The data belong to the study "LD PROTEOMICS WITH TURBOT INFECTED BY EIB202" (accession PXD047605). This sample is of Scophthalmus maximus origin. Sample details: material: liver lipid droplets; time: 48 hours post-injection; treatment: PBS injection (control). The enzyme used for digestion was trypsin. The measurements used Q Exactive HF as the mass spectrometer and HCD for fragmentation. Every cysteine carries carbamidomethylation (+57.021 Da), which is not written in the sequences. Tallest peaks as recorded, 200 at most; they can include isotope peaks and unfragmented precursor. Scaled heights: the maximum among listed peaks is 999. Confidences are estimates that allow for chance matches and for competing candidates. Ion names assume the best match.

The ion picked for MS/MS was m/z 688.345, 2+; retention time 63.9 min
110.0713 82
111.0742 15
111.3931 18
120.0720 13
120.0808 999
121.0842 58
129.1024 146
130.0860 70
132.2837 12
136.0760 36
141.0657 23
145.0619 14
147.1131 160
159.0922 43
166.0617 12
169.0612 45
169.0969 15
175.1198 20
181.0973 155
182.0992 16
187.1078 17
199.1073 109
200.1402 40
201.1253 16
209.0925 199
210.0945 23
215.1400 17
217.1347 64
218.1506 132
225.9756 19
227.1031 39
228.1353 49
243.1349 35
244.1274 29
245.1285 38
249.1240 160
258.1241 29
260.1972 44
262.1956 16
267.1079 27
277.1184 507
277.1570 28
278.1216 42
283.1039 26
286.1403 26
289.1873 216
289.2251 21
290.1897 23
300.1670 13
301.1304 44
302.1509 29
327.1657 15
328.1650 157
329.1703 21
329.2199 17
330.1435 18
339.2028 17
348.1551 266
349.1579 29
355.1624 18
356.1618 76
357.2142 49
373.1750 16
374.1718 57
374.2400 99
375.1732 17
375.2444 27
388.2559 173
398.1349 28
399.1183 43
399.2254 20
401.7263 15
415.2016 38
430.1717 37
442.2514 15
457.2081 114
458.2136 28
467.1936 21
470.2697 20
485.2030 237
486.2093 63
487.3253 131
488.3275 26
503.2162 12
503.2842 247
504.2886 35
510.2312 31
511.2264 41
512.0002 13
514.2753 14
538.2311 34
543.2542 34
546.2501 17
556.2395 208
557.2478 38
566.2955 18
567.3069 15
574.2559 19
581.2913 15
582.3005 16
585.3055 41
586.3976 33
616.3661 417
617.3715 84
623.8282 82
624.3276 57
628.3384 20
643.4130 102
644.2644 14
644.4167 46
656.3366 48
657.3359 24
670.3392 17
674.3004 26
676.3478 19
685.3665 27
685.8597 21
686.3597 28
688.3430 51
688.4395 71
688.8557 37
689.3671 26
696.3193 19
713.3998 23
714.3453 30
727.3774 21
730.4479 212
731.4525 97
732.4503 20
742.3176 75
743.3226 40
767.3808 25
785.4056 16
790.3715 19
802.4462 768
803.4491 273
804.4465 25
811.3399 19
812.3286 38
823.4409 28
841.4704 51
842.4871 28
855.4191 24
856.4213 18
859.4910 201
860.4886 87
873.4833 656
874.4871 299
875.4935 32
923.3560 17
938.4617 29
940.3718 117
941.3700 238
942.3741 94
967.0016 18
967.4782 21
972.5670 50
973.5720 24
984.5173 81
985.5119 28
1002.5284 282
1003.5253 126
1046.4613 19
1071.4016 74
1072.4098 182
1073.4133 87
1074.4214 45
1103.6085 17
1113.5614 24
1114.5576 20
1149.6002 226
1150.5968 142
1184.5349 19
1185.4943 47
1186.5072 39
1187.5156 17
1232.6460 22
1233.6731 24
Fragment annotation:
- 147.1131: y1
- 218.1506: y2
- 289.1873: y3
- 388.2559: y4
- 503.2842: y5
- 616.3661: y6
- 802.4462: y7
- 401.7263: y7^2
- 873.4833: y8
- 1002.5284: y9
- 1149.6002: y10
- 623.8282: y11^2
- 227.1031: b2
- 374.1718: b3
- 503.2162: b4
- 574.2559: b5
- 129.1024: y1-H2O
- 130.0860: y1-NH3
- 200.1402: y2-H2O
- 201.1253: y2-NH3
- 984.5173: y9-H2O
- 566.2955: y10-H2O^2
- 209.0925: b2-H2O
- 356.1618: b3-H2O
- 485.2030: b4-H2O
- 556.2395: b5-H2O
- 742.3176: b6-H2O
- 199.1073: a2
- 217.1347: int PF-CO
- 245.1285: int PF
- 249.1240: int FE-CO
- 258.1241: int AW
- 277.1184: int FE
- 286.1403: int DVA
- 330.1435: int FEA-H2O
- 348.1551: int FEA
- 399.2254: int LDVA
- 415.2016: int WLD
- 120.0808: imm F
- 159.0922: imm W
- 121.0842: imm F+i
- 210.0945: b2-H2O+i
- 278.1216: int FE+i
- 290.1897: y3+i
- 349.1579: int FEA+i
- 375.1732: b3+i
- 486.2093: b4-H2O+i
- 504.2886: y5+i
- 557.2478: b5-H2O+i
- 617.3715: y6+i
- 624.3276: y11^2+i
- 743.3226: b6-H2O+i
- 803.4491: y7+i
- 804.4465: y7+2i
- 874.4871: y8+i
- 875.4935: y8+2i
- 985.5119: y9-H2O+i
- 1003.5253: y9+i
- 1150.5968: y10+i
Candidate: EPFEAWLDVAAK
Chance of being right: 90%
Lower-ranked matches: -
Calculated monoisotopic mass: 1374.6820 Da | Share of listed intensity explained: 63% | Backbone bonds with an ion: 11 of 11 | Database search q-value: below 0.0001 | Precursor neutral mass: 1374.675 Da | Stretches of unproven order: none